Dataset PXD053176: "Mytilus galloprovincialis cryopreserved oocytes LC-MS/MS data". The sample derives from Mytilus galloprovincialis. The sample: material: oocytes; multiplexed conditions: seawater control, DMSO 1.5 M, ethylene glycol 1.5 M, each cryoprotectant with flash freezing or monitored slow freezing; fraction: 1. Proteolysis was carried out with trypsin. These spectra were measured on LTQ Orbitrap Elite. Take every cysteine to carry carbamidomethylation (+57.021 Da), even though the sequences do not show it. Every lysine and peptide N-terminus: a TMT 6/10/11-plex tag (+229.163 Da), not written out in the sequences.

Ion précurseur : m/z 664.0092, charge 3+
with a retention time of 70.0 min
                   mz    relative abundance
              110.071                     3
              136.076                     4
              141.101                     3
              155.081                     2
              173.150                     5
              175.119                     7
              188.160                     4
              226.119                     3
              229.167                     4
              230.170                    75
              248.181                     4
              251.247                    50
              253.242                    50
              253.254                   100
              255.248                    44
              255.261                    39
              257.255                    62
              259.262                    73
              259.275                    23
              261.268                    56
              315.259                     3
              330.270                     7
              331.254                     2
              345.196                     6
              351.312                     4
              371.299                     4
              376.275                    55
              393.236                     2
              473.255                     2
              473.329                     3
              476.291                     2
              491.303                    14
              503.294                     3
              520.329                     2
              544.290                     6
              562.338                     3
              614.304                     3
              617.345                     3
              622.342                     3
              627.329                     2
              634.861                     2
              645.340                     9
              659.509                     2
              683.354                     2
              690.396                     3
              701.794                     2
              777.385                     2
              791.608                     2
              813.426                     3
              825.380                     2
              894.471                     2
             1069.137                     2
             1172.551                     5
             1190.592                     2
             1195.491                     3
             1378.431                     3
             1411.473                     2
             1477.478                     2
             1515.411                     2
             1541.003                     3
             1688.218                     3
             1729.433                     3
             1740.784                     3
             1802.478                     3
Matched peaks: 376.275 -> y1 +K, 520.329 -> y3 +GS, 894.471 -> y7, 345.196 -> b1 +D, 473.255 -> b3 +GA, 544.290 -> b4 +A, 645.340 -> b5 +T, 813.426 -> b7 +PA, 690.396 -> y5-H2O, 627.329 -> b5-H2O, 617.345 -> a5, 230.170 -> whole tag
Top hit: DGAATPAPGEGESTGSK [90%]
Modified residues: only the fixed ones
Monoisotopic mass: 1989.0057 Da
Error: +0.1 ppm
Intensity explained: 21%
Bonds covered: 8 of 16
Protein: Dynein intermediate chain 1, axonemal (MGAL_10B006669, A0A8B6GJK9)
Position in protein: 169-185
Species: Mytilus galloprovincialis
Measured neutral mass: 1989.006 Da
Order not fixed by the main ion series: G2-A3, P6-A7, P8-E10, G11-T14, G15-S16